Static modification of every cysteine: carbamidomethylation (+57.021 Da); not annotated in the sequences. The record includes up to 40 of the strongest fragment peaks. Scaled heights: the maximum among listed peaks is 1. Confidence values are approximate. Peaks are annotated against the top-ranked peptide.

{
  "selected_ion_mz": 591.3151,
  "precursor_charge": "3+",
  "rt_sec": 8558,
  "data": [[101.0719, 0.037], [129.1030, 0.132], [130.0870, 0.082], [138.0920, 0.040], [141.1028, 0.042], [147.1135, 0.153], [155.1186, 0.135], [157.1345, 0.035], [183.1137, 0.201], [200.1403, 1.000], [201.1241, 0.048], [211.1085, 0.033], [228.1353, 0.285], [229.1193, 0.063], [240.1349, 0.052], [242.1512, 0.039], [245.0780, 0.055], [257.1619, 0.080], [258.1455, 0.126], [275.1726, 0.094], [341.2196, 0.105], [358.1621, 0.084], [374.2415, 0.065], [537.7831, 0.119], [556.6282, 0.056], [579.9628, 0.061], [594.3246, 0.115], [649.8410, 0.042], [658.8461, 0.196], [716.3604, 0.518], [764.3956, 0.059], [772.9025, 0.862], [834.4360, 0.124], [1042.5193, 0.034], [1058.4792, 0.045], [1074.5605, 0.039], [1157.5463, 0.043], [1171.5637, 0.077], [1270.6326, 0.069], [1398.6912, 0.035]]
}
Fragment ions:
147.1135 y1 +K
275.1726 y2 +Q
138.0920 y2++
374.2415 y3 +V
1074.5605 y9
537.7831 y9++
594.3246 y10++ +I
658.8461 y11++ +E
716.3604 y12++ +D
772.9025 y13++ +L
228.1353 b2 +NL
341.2196 b3 +L
1398.6912 b12
129.1030 y1-H2O
130.0870 y1-NH3
257.1619 y2-H2O
258.1455 y2-NH3
649.8410 y11-H2O++
764.3956 y13-NH3++
211.1085 b2-NH3
200.1403 a2
201.1241 int LD-CO
229.1193 int LD
245.0780 int DE
358.1621 int LDE
101.0719 immonium Q
Plausible peptides:
  NLLDEIASREQEVQK - 99%
Modified residues: none | Chemical formula: C74H126N22O28 | Theoretical neutral mass: 1770.9112 Da | Precursor error: +6.9 ppm | Protein: Periplakin (PPL, O60437) | Residues: 772-786 | Taxon: Homo sapiens | Order not shown by the fragments: N1-L2, A7-E12

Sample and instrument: Origin (species): Homo sapiens. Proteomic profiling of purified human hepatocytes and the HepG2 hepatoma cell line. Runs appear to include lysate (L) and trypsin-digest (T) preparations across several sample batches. Conditions of this sample: method: Q Exactive, LC-MS/MS. Protease used: trypsin. Fragmentation by HCD.